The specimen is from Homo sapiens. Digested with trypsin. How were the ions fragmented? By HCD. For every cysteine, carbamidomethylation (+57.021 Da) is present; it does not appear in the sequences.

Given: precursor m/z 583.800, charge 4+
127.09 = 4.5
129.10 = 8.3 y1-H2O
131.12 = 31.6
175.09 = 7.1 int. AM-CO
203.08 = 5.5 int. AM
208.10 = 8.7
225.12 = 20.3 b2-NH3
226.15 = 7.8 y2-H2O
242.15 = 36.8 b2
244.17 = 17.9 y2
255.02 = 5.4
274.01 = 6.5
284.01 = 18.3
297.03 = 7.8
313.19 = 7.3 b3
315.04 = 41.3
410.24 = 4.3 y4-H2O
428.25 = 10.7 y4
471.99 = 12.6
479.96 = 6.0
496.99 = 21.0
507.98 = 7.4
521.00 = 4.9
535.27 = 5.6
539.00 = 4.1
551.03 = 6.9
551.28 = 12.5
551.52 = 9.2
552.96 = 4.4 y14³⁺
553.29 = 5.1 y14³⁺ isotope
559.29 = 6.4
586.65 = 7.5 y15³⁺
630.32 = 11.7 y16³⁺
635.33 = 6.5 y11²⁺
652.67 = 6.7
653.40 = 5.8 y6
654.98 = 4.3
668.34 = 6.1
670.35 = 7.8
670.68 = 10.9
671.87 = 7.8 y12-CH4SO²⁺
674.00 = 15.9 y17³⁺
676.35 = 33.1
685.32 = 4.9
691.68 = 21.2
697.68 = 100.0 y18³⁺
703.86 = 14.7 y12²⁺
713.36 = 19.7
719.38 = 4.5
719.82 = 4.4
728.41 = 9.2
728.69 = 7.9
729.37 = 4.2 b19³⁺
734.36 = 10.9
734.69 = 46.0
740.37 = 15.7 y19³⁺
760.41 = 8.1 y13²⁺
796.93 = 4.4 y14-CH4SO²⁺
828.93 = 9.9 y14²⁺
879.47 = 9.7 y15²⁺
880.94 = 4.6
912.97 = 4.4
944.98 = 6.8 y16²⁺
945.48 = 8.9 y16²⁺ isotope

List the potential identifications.
LQAMMTHLHM(+15.99)RPSEPKPSPK
Confidence in the match: 99%